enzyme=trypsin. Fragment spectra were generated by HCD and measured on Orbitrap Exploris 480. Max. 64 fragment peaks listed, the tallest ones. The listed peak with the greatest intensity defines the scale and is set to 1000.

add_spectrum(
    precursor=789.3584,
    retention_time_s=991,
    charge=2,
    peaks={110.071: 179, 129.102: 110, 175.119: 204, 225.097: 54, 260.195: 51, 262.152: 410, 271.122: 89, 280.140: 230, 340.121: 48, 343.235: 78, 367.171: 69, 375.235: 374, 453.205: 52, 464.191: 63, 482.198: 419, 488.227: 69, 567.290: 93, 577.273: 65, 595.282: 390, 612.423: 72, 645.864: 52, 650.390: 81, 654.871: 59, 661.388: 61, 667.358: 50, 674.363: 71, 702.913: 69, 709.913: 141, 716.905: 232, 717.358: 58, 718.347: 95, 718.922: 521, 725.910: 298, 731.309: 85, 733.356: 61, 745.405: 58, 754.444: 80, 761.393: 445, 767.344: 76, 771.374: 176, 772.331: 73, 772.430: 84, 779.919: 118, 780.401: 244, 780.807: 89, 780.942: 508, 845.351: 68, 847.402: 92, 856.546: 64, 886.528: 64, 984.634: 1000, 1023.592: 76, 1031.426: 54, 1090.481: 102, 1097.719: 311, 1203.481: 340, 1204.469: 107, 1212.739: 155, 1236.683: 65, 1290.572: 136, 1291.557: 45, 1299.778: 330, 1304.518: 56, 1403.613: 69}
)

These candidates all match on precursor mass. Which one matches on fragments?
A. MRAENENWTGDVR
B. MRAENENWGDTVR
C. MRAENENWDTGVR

Answer: B, MRAENENWGDTVR. b and y ions matched in the spectrum: 11 for A, 13 for B and 11 for C.

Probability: 0.99
Matched peaks: y1 (175.119) | b2-NH3 (271.122) | y3 (375.235) | b4 (488.227) | b6 (731.309) | y6 (733.356) | b7 (845.351) | y7 (847.402) | b8 (1031.426) | y9 (1090.481) | b10 (1203.481) | y11 (1290.572) | b11 (1304.518) | b12 (1403.613)
Probable second peptide in the scan: AAHSDIPFKRLPVK/2 at m/z 789.96, with b3 (280.140) | y3 (343.235) | b4 (367.171) | b5 (482.198) | b6 (595.282) | y8 (984.634) | y9 (1097.719) | y10 (1212.739) | b11 (1236.683) | y11 (1299.778)